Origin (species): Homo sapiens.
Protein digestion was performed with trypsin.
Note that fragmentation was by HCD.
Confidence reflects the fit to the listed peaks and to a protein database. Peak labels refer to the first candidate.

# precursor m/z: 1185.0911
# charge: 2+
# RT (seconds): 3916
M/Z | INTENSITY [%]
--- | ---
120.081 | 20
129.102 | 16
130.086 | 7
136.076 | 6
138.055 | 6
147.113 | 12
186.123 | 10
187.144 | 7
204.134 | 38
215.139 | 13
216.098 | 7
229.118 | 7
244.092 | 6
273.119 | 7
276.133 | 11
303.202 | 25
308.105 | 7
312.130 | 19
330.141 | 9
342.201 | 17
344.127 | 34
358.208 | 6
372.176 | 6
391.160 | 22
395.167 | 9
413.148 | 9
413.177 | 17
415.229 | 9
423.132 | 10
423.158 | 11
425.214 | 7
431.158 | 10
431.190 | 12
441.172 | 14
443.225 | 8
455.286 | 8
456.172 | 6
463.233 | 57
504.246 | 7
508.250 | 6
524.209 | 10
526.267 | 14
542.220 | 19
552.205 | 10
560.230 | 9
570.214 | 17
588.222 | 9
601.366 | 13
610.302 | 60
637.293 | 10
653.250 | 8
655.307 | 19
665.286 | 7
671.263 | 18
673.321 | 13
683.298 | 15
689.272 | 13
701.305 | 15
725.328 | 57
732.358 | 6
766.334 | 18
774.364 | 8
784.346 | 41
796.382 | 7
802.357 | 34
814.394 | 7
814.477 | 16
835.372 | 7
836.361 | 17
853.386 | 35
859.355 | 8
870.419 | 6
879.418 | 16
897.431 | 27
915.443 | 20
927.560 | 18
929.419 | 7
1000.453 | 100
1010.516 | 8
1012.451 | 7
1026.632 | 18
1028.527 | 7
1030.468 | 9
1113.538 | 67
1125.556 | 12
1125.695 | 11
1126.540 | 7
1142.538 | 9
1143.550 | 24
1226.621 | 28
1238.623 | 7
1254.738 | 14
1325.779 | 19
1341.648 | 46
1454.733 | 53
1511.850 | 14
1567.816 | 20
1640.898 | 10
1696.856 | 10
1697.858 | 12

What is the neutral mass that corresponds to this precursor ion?
Multiplying (m/z − 1.00728) by 2 gives a neutral mass of 2368.168 Da.

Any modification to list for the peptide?
Yes, list carbamidomethylation on C19.

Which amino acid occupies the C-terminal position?
K, lysine.

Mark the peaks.
- 120.081: imm(F)
- 129.102: y1-H2O
- 130.086: y1-NH3
- 147.113: y1
- 186.123: y2-H2O
- 187.144: a2
- 204.134: y2
- 215.139: b2
- 216.098: int TGG
- 229.118: int LD
- 244.092: int QD
- 273.119: int TGGG
- 276.133: int FQ
- 303.202: y3
- 308.105: int FC(+57.02)
- 342.201: int ILD
- 372.176: int EEI
- 391.160: int FQD
- 415.229: a6
- 423.132: int DFC(+57.02)
- 425.214: b6-H2O
- 443.225: b6
- 455.286: int ILDI
- 463.233: y4
- 504.246: int IFQD
- 610.302: y5
- 655.307: b8-H2O
- 673.321: b8
- 725.328: y6
- 774.364: a9
- 784.346: b9-H2O
- 802.357: b9
- 835.372: y7-H2O
- 836.361: y7-NH3
- 853.386: y7
- 897.431: b10-H2O
- 915.443: b10
- 1000.453: y8
- 1010.516: b11-H2O
- 1028.527: b11
- 1113.538: y9
- 1143.550: b12
- 1226.621: y10
- 1238.623: b13-H2O
- 1341.648: y11
- 1454.733: y12
- 1567.816: y13
- 1696.856: y14
- 1697.858: y14+i

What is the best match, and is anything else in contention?
LTGGGGTEEILDIIFQDFC(+57.02)VGK - 99%

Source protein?
5-taurinomethyluridine-[tRNA] synthase subunit GTPB3, mitochondrial (GTPBP3, Q969Y2), residues 471 to 492.